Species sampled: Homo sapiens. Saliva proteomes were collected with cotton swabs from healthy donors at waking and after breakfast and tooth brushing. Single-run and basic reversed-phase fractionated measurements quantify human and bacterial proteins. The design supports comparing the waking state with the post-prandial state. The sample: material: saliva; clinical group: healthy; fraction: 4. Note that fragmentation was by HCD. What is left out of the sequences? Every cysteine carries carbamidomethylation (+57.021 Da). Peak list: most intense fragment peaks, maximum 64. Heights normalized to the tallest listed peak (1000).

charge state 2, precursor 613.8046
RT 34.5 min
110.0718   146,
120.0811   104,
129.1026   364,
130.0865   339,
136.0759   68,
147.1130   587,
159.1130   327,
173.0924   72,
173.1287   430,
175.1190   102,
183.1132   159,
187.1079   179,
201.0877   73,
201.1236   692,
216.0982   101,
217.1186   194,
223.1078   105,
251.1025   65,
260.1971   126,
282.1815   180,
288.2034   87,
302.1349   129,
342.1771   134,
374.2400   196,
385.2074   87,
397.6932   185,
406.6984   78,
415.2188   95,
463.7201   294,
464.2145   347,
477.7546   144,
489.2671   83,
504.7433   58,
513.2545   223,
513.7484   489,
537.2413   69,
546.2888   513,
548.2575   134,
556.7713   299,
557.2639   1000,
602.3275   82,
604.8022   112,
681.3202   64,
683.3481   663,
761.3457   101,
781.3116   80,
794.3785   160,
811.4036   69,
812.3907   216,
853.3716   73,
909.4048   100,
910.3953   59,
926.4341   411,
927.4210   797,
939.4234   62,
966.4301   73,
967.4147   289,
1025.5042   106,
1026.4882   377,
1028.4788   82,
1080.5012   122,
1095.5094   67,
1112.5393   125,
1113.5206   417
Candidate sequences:
1) ISVDQ[+0.9840]HGDNLK | 99%
Mods: deamidation on Q5
Precursor error: +0.6 ppm
Backbone bonds with an ion: 10 of 10
Order not shown by the fragments: none
Peaks accounted for: 147.1130 [y1], 260.1971 [y2], 374.2400 [y3], 489.2671 [y4], 546.2888 [y5], 683.3481 [y6], 342.1771 [y6 2+], 812.3907 [y7], 406.6984 [y7 2+], 927.4210 [y8], 464.2145 [y8 2+], 1026.4882 [y9], 513.7484 [y9 2+], 1113.5206 [y10], 557.2639 [y10 2+], 201.1236 [b2], 415.2188 [b4], 681.3202 [b6], 853.3716 [b8], 967.4147 [b9], 1080.5012 [b10], 129.1026 [y1-H2O], 130.0865 [y1-NH3], 794.3785 [y7-H2O], 397.6932 [y7-H2O 2+], 909.4048 [y8-H2O], 910.3953 [y8-NH3], 504.7433 [y9-H2O 2+], 1095.5094 [y10-H2O], 548.2575 [y10-H2O 2+], 183.1132 [b2-H2O], 282.1815 [b3-H2O], 173.1287 [a2], 939.4234 [a9], 604.8022 [p-H2O 2+], 159.1130 [int SV-CO], 187.1079 [int SV], 302.1349 [int SVD], 110.0718 [Imm-H]